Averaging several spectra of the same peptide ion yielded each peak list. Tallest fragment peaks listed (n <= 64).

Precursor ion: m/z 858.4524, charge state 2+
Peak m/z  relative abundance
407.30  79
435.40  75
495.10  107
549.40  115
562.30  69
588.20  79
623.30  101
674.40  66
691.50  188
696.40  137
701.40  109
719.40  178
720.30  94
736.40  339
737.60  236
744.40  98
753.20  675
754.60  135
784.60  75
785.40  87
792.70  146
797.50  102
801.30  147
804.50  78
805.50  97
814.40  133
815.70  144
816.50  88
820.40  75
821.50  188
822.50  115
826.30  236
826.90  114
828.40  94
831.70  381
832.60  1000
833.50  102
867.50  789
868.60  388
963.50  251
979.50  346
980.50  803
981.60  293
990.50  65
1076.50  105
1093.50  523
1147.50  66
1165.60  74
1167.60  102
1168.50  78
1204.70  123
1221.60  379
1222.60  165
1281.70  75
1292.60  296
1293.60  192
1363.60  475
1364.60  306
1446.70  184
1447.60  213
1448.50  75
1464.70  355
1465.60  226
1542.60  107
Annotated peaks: b4-NH3 (407.30), y3 (435.40), b5 (495.10), y4 (549.40), b6 (623.30), y5 (696.40), b7-NH3 (719.40), b7-NH3 M+1 (720.30), b7 (736.40), y6 (753.20), y14^2 (801.30), y7 (867.50), y7 M+1 (868.60), b9 (963.50), y8 (980.50), y8 M+1 (981.60), y9-NH3 (1076.50), y9 (1093.50), b11 (1167.60), b11 M+1 (1168.50), y10 (1221.60), y10 M+1 (1222.60), b12 (1281.70), y11 (1292.60), y11 M+1 (1293.60), y12 (1363.60), y12 M+1 (1364.60), y13-H2O (1446.70), y13-NH3 (1447.60), y13-NH3 M+1 (1448.50), y13 (1464.70), y13 M+1 (1465.60)
Peptide: NHTAAQLINGFNFLR
Est. probability: 99%
Other possibilities: none in contention
Molecular formula: C77H118N24O21
Theoretical neutral mass: 1714.8903 Da
Explained intensity: 62%
Backbone bonds with an ion: 12 of 14
From protein: HTH-type transcriptional regulatory protein TyrR (tyrR, P07604)
Position in protein: 122-136
Organism: Escherichia coli
Residues the ladder does not order: F13-R15

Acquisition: Biological source: Escherichia coli. Fragmentation = CID. MS2 resolution: low (0.5 m/z tolerance).